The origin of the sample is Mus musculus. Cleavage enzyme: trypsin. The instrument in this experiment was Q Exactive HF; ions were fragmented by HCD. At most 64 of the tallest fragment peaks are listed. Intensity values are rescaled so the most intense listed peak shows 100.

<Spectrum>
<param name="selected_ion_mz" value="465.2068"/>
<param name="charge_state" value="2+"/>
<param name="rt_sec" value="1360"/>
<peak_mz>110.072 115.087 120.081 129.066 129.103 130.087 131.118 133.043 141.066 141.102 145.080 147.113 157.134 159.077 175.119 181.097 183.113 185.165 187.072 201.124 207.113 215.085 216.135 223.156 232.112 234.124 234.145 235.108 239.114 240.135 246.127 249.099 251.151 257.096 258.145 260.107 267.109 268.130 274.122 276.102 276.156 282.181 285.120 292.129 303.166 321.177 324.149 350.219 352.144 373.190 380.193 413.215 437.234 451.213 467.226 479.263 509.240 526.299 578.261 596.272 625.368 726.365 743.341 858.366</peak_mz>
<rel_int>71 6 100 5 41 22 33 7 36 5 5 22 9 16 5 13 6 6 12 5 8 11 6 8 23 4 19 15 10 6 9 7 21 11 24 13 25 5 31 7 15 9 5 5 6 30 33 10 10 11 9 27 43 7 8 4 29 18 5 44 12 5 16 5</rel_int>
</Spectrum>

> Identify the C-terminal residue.
Lysine, written K.

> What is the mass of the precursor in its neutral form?
Computed: 928.399 Da. Method: (m/z − 1.00728) × 2.

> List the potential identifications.
ADFSGMSSK
Confidence: 99%

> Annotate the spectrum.
  120.081 Imm-F
  129.103 y1-H2O
  130.087 y1-NH3
  147.113 y1
  159.077 a2
  187.072 b2
  216.135 y2-H2O
  234.145 y2
  276.102 int. SGM
  292.129 int. FSG
  303.166 y3-H2O
  321.177 y3
  509.240 y5
  578.261 y6-H2O
  596.272 y6
  743.341 y7
  858.366 y8